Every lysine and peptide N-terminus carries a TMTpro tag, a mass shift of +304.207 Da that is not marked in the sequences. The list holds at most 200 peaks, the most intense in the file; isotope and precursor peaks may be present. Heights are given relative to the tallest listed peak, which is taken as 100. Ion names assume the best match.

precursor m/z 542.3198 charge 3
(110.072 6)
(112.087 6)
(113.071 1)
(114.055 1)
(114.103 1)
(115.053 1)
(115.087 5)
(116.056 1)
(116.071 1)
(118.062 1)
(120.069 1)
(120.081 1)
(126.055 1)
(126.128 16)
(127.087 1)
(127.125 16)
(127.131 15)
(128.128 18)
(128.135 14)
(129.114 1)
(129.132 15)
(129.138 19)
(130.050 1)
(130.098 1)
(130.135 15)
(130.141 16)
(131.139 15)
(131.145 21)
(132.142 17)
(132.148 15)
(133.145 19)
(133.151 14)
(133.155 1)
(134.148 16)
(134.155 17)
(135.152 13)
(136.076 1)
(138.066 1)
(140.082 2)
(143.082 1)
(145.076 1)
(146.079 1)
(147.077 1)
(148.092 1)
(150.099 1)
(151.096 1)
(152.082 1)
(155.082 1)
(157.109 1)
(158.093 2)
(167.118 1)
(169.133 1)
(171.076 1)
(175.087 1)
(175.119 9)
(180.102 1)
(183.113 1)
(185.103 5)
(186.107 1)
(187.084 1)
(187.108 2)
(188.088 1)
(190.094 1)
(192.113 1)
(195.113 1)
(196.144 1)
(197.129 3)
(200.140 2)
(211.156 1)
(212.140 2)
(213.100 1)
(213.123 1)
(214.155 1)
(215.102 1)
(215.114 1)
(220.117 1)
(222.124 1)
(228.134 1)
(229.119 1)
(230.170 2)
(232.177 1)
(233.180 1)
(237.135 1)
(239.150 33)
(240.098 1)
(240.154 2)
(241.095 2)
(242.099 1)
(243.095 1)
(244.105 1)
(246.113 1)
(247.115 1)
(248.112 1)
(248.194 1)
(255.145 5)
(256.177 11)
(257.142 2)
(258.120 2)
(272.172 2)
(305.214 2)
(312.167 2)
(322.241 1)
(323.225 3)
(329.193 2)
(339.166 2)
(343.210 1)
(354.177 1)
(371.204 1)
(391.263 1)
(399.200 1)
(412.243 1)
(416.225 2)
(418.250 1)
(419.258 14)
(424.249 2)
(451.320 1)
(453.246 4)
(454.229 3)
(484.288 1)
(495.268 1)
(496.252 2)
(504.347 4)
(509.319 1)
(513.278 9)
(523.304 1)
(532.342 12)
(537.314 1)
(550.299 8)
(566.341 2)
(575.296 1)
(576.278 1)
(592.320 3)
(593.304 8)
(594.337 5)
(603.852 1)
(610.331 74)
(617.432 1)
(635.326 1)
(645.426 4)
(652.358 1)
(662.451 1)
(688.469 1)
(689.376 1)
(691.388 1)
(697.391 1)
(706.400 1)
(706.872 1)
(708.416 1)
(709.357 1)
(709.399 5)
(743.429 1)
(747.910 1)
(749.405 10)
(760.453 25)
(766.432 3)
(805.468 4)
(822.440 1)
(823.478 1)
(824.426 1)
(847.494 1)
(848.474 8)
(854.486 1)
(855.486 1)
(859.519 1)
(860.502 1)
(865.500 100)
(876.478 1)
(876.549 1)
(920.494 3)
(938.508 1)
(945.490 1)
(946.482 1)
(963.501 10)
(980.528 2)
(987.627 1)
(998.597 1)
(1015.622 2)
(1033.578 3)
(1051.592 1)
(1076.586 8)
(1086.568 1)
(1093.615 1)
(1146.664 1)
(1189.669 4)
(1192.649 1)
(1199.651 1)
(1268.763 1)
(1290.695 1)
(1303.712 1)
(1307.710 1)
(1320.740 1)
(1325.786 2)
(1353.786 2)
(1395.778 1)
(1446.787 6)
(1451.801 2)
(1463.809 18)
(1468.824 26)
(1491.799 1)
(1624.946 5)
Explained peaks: y_1 at 175.119, y_2 at 272.172, y_3 at 329.193, y_4 at 416.225, y_5 at 513.278, y_5++ at 257.142, y_6 at 610.331, y_7 at 766.432, y_8 at 865.500, y_9 at 980.528, y_10 at 1093.615, y_11++ at 603.852, b_1 at 419.258, b_2 at 532.342, b_3 at 645.426, b_4 at 760.453, b_5 at 859.519, b_6 at 1015.622, b_10 at 1353.786, y_1-H2O at 157.109, y_1-NH3 at 158.093, y_2-NH3 at 255.145, y_3-NH3 at 312.167, y_4-NH3 at 399.200, y_5-H2O at 495.268, y_5-NH3 at 496.252, y_6-H2O at 592.320, y_6-NH3 at 593.304, y_7-NH3 at 749.405, y_8-H2O at 847.494, y_8-NH3 at 848.474, y_8-H2O++ at 424.249, y_9-NH3 at 963.501, y_10-NH3 at 1076.586, y_11-NH3 at 1189.669, b_4-NH3 at 743.429, b_6-NH3 at 998.597, a_1 at 391.263, a_2 at 504.347, a_3 at 617.432, a_6 at 987.627, a_10 at 1325.786, p at 1624.946, internal GP-CO at 127.087, internal GP at 155.082, internal PP-CO at 167.118, internal DV-CO at 187.108, internal PP at 195.113, internal DV at 215.102, internal LD at 229.119, internal VR at 256.177, internal PPSG at 339.166, internal DVR at 371.204, internal LDVR at 484.288, immonium R-NH3 at 112.087, immonium R at 129.114, tag ion at 305.214, reporter ion at 126.128, reporter ion at 127.125, reporter ion at 127.131, reporter ion at 128.128, reporter ion at 128.135, reporter ion at 129.132, reporter ion at 129.138, reporter ion at 130.135, reporter ion at 130.141, reporter ion at 131.139, reporter ion at 131.145, reporter ion at 132.142, reporter ion at 132.148, reporter ion at 133.145, reporter ion at 133.151, reporter ion at 133.155, reporter ion at 134.148, reporter ion at 134.155, reporter ion at 135.152
Rank 1: NILDVRPPSGPR
Confidence: firm
Mods: only the fixed ones | Precursor error: -0.3 ppm | Matched intensity: 75% | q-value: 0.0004 | Organism: Homo sapiens | Residues whose order the peaks leave open: none

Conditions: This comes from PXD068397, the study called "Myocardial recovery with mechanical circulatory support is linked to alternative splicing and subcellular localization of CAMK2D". The analysed material came from Homo sapiens. The protease here was trypsin. Source instrument: Q Exactive HF-X. Fragments with a clear isotope pattern were recalculated as singly charged ions.